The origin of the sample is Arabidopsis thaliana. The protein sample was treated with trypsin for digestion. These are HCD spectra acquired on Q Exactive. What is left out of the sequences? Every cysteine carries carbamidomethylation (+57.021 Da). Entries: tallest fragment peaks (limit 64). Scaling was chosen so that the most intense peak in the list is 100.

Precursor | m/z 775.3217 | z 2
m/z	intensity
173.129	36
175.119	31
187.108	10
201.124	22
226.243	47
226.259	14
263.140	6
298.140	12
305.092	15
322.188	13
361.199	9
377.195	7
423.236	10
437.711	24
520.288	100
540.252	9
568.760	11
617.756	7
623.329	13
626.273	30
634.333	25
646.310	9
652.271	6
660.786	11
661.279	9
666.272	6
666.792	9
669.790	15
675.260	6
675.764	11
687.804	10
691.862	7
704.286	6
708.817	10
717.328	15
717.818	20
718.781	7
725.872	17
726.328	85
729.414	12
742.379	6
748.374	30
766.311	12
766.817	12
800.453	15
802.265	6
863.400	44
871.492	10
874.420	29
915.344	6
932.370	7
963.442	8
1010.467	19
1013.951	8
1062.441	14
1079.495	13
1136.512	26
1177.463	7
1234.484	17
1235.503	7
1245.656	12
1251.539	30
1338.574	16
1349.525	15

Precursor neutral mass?
1548.629 Da, from (m/z − 1.00728) × 2.

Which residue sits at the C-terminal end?
Residue: arginine (R).

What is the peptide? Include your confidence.
1. LSDGS[Phospho]FDNNPTFR (high, 99%)

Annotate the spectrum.
y4 520.288 | p-H3PO4²⁺ 726.328 | y7 863.400 | a2 173.129 | y1 175.119 | y11-H3PO4 1251.539 | y6 748.374 | y11-H3PO4²⁺ 626.273 | y10-H3PO4 1136.512 | y5 634.333 | b2 201.124 | y8 1010.467 | y10 1234.484 | y12-H3PO4 1338.574 | y12-H3PO4²⁺ 669.790 | y11 1349.525 | y2 322.188 | y9-H3PO4 1079.495 | b3-H2O 298.140 | p-NH3²⁺ 766.817 | p-H2O²⁺ 766.311 | y10-H3PO4²⁺ 568.760 | y3 423.236 | y9-H3PO4²⁺ 540.252 | y10²⁺ 617.756 | b9-H3PO4 932.370 | y12²⁺ 718.781 | y9 1177.463 | b7 802.265 | y11²⁺ 675.260 | b7-H3PO4 704.286

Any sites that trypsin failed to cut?
No missed cleavages.

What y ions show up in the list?
y1, y2, y3, y4, y5, y6, y7, y8, y9, y10, y11 and y12.

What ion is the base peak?
m/z 520.288 is assigned as y4, that is, the last 4 residues (PTFR), charge 1+.